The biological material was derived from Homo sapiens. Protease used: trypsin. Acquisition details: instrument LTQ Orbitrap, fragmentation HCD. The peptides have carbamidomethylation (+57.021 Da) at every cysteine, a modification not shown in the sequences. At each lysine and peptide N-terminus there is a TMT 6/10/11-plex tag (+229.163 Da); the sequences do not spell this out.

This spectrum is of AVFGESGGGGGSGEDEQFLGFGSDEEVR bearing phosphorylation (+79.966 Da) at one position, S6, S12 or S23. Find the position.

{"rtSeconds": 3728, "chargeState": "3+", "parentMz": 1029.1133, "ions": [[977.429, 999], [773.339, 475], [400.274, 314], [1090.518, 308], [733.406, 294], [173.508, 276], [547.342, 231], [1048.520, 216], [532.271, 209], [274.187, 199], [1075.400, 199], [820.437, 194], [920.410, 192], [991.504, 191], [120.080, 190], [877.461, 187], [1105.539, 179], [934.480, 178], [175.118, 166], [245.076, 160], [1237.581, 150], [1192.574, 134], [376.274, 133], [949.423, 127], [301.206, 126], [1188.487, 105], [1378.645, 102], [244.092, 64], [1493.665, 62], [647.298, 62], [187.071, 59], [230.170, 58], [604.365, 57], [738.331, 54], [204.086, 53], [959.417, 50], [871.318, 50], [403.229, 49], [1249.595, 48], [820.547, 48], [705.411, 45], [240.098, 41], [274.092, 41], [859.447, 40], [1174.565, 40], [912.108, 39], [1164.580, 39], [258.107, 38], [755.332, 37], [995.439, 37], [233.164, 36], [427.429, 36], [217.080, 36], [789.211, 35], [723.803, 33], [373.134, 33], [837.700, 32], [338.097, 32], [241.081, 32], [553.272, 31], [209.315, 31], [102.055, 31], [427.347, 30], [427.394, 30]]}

The modification is on S23: AVFGESGGGGGSGEDEQFLGFGS(+79.97)DEEVR. Looking at y9 at 1075.400, y10 at 1188.487 and b12 at 1192.574, the match is with S23, not with S12. Fits S23, not S6: b6 at 820.437, b10 at 1048.520 and y9 at 1075.400.

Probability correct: 0.99
Interpreted peaks:
175.118: y1
274.187: y2
403.229: y3
532.271: y4
647.298: y5
871.318: y7
1075.400: y9
1188.487: y10
301.206: b1
400.274: b2
547.342: b3
604.365: b4
733.406: b5
820.437: b6
877.461: b7
934.480: b8
991.504: b9
1048.520: b10
1105.539: b11
1192.574: b12
1249.595: b13
1378.645: b14
1493.665: b15
773.339: y7-H3PO4
920.410: y8-H3PO4
977.429: y9-H3PO4
1090.518: y10-H3PO4
1237.581: y11-H3PO4
723.803: y12-NH3^2
859.447: b7-H2O
1174.565: b12-H2O
705.411: a5
1164.580: a12
187.071: int. GE
217.080: int. ES
240.098: int. EQ-H2O
245.076: int. ED
258.107: int. EQ
373.134: int. DEQ
102.055: immonium E
120.080: immonium F
230.170: tag ion